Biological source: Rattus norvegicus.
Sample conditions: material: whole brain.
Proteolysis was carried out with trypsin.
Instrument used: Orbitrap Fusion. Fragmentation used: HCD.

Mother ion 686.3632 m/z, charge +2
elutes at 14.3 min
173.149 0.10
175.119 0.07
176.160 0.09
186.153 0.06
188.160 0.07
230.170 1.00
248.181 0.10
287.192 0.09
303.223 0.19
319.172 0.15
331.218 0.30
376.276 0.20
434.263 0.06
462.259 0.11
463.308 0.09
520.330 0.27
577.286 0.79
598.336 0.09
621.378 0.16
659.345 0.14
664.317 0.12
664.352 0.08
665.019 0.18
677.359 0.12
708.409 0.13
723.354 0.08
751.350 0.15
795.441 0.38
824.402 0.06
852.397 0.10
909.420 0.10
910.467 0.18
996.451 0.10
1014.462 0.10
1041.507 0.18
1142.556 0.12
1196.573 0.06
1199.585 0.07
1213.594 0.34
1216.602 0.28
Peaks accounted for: {"cleaved tag": 230.170, "a1": 303.223, "b1": 331.218, "y1": 376.276, "a2": 434.263, "b2": 462.259, "y2": 463.308, "y3": 520.330, "b3": 577.286, "y4": 621.378, "b4": 664.317, "precursor-H2O 2+": 677.359, "y5": 708.409, "a5": 723.354, "b5": 751.350, "y6": 795.441, "a6": 824.402, "b6": 852.397, "b7": 909.420, "y7": 910.467, "b8": 996.451, "y8": 1041.507}
Proposed peptide: [TMT6plex]-TMDSSTGSK[TMT6plex]
Conf.: confident
PTMs: a TMT 6/10/11-plex tag on the N-terminus and a TMT 6/10/11-plex tag on K9; Backbone bonds with an ion: 8 of 8; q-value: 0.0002; Order not fixed by the main ion series: none